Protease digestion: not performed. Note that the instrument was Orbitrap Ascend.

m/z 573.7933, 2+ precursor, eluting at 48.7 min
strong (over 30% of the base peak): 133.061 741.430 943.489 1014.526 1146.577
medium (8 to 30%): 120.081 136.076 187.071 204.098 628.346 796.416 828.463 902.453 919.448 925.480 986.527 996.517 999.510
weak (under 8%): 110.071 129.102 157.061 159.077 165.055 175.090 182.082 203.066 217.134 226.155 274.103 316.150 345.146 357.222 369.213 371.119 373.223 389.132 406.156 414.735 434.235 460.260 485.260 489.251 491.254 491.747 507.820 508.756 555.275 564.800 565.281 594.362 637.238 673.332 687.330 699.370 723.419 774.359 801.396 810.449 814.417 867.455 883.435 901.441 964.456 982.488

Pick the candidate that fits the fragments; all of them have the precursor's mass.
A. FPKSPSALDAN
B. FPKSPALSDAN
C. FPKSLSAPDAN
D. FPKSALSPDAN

Option B.

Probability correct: 99%
Fragment assignments: 943.49 -> b9, 1014.53 -> b10, 741.43 -> b7, 133.06 -> y1, 1146.58 -> prec, 628.35 -> b6, 999.51 -> y10, 925.48 -> b9-H2O, 204.10 -> y2, 986.53 -> a10, 828.46 -> b8, 120.08 -> imm(F), 996.52 -> b10-H2O, 187.07 -> y2-NH3, 902.45 -> y9, 406.16 -> y4, 565.28 -> prec-NH3 2+, 274.10 -> int SDA, 460.26 -> b4, 217.13 -> a2, 203.07 -> int SD, 373.22 -> b3, 226.16 -> int PK, 491.75 -> y10-NH3 2+, 687.33 -> y7, 810.45 -> b8-H2O, 414.74 -> b8 2+, 594.36 -> int PKSPAL, 723.42 -> b7-H2O, 369.21 -> int SPAL, 389.13 -> y4-NH3, 555.28 -> int PALSDA, 491.25 -> y10-H2O 2+, 982.49 -> y10-NH3, 774.36 -> y8, 316.15 -> int LSD